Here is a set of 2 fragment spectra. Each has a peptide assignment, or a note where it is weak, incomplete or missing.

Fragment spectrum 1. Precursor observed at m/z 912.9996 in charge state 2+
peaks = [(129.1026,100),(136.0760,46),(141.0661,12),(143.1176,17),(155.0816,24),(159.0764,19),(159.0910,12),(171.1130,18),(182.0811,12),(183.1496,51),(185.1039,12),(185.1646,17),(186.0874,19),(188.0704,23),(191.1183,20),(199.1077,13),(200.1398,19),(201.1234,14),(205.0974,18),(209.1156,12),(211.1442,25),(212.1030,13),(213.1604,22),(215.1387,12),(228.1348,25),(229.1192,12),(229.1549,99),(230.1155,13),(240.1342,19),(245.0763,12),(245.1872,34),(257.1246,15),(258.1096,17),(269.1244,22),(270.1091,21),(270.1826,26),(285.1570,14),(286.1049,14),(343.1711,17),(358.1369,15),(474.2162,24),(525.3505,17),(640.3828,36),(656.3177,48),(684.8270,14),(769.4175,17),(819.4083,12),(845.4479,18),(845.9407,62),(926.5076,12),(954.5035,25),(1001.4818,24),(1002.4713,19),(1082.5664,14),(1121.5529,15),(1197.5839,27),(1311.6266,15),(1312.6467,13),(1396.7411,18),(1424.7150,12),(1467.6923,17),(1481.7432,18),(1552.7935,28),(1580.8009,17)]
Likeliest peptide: (fo)-RKVLDEGQAGDNIGVLL
Reliability: 80%
Other possibilities: other (prob. 20%)
Precursor neutral mass: 1823.985 Da
Peak identities: y2 at 245.1872, b1 at 185.1039, b4 at 525.3505, b5 at 640.3828, b6 at 769.4175, b8 at 954.5035, b10 at 1082.5664, b11 at 1197.5839, b12 at 1311.6266, b12++ at 656.3177, b13 at 1424.7150, b14 at 1481.7432, b15 at 1580.8009, a8 at 926.5076, internal-GQA at 257.1246, internal-IGV at 270.1826, internal-NIG at 285.1570, internal-AGDN at 358.1369

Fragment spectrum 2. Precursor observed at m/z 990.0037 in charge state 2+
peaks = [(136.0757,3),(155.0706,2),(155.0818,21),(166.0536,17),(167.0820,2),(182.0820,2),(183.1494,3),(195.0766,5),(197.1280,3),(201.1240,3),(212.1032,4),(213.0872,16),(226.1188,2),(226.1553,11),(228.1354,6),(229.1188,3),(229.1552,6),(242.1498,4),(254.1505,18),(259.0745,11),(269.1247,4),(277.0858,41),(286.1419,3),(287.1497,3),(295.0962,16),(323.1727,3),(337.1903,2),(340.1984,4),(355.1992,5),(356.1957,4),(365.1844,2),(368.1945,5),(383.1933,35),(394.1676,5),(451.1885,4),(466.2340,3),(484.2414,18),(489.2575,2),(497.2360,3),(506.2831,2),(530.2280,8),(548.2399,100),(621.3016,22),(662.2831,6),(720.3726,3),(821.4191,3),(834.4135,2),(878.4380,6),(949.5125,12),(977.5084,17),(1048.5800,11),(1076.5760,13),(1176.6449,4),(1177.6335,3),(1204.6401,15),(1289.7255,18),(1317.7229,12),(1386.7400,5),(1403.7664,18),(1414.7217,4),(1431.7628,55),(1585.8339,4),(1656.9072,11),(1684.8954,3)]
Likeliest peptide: FRTTDVTGVVQLNPGVEM(ox)
Reliability: 99%
Chemical formula: C85H139N23O29S
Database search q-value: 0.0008
Taxon: Nitrospira moscoviensis
Precursor neutral mass: 1977.993 Da
Peak identities: y1 at 166.0536, y2 at 295.0962, y3 at 394.1676, y4 at 451.1885, y5 at 548.2399, y6 at 662.2831, b5 at 621.3016, b6 at 720.3726, b7 at 821.4191, b8 at 878.4380, b9 at 977.5084, b9++ at 489.2575, b10 at 1076.5760, b11 at 1204.6401, b12 at 1317.7229, b13 at 1431.7628, b15 at 1585.8339, b16 at 1684.8954, y2-H2O at 277.0858, y5-CH4SO at 484.2414, y5-H2O at 530.2280, b2-NH3 at 287.1497, a9 at 949.5125, a10 at 1048.5800, a11 at 1176.6449, a12 at 1289.7255, a13 at 1403.7664, a16 at 1656.9072, internal-PG at 155.0818, internal-VT at 201.1240, internal-NP at 212.1032, internal-VQ at 228.1354, internal-VE at 229.1188, internal-QL at 242.1498, internal-PGV at 254.1505, internal-NPG at 269.1247, internal-GVE at 286.1419, internal-QLN at 356.1957, internal-NPGV at 368.1945, internal-PGVE at 383.1933

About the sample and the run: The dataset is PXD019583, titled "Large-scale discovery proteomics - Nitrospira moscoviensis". Source species: Nitrospira moscoviensis. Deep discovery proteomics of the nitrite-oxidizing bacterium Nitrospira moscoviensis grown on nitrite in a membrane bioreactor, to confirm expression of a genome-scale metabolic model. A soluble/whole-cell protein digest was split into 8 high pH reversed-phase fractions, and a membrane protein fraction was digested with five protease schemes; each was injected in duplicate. The sample: strain: M-1; genome: NZ_CP011801.1; material: cells; medium: NOB mineral salts medium with nitrite; setting: membrane bioreactor, steady state; extract: membrane protein fraction (DDM solubilised). Peptides were produced with chymotrypsin as the protease. The instrument in this experiment was Q Exactive.